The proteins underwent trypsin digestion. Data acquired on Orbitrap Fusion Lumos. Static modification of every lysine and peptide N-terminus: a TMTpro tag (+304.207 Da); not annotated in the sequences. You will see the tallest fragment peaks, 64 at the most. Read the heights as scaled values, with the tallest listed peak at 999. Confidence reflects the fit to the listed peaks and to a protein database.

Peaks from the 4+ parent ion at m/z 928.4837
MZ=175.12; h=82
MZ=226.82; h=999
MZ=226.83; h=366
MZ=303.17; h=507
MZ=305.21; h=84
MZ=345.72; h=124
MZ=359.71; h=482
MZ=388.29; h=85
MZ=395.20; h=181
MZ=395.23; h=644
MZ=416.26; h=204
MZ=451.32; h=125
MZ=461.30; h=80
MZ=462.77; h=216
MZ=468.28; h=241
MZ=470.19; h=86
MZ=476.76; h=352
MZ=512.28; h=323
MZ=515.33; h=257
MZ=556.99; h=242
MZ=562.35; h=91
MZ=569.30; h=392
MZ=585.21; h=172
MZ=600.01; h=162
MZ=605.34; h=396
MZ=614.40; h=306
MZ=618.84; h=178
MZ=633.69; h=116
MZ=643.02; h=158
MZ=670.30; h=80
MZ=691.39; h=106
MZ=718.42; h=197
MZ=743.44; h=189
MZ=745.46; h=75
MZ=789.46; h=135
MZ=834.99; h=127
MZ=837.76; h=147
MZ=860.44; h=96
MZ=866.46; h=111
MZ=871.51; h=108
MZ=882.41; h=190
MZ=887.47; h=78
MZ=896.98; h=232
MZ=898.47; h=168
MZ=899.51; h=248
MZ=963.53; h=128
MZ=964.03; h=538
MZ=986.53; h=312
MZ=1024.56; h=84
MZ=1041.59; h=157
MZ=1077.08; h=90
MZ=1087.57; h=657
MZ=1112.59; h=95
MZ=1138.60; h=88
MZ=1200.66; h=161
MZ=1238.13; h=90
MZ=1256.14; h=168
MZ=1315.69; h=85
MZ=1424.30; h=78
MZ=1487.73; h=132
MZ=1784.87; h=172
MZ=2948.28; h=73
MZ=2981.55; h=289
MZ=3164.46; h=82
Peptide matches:
1. YHLAYANVKEEPEAGDDITS(+27.99)QEVVLGAR - strong, 90%
Modifications: formylation on S20
Elemental formula: C151[13C]14H258N38[15N]4O54
Matched intensity: 64%
Cleavages seen: 23 of 27
Species: Bdellovibrio bacteriovorus
Measured neutral mass: 3709.906 Da
Residues whose order the peaks leave open: P12-E13, G15-D16, L25-A27
Identified fragments:
y1 +R: 175.12
y4 +LGA: 416.26
y5 +V: 515.33
y6 +V: 614.40
y7 +E: 743.44
y8 +Q: 871.51
y9 +S(+27.99): 986.53
y10 +T: 1087.57
y11 +I: 1200.66
y12 +D: 1315.69
y14 +GD: 1487.73
y17 +PEA: 1784.87
y20^2 +KEE: 1238.13
b1 +Y: 468.28
b2 +H: 605.34
b3 +L: 718.42
b3^2: 359.71
b4 +A: 789.46
b4^2: 395.23
b5^2 +Y: 476.76
b6^2 +A: 512.28
b7^2 +N: 569.30
b8^2 +V: 618.84
b9^2 +K: 834.99
b9^3: 556.99
b10^2 +E: 899.51
b10^3: 600.01
b11^2 +E: 964.03
b11^3: 643.02
b13^2 +PE: 1077.08
b14^2 +A: 1112.59
b17^2 +GDD: 1256.14
b17^3: 837.76
int. PEAGD: 470.19
int. KE: 562.35
int. PEAGDD: 585.21
int. KEE: 691.39
intact tag: 305.21